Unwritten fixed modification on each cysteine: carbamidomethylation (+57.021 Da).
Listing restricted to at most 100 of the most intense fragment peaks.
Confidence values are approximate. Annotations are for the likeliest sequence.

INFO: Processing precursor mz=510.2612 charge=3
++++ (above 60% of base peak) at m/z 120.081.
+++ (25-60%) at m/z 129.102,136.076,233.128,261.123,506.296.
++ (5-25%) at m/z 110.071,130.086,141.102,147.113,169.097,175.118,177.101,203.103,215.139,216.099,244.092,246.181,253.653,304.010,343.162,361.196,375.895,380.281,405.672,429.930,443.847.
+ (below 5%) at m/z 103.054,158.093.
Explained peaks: y1 +K (147.113) | y2 +V (246.181) | y4 +PY (506.296) | y4^2+ (253.653) | b3 +VNE (343.162) | y1-H2O (129.102) | y1-NH3 (130.086) | internal AP-CO (141.102) | internal AP (169.097) | internal NE-CO (216.099) | internal PY-CO (233.128) | internal NE (244.092) | internal PY (261.123) | immonium F (120.081) | immonium Y (136.076)
Candidate sequences:
1) VNEYGFLEAPYVK (0.90)
Formula: C73H105N15O21 | Calculated monoisotopic mass: 1527.7609 Da | Precursor mass error: +0.5 ppm | Bond coverage: 4 of 12 | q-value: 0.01 | Order taken from the database: V1-E3, Y4-A9, P10-Y11

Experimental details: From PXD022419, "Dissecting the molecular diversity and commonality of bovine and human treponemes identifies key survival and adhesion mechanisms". Conditions of this sample: material: cell pellet. The protease here was trypsin. Spectra were acquired on Q Exactive.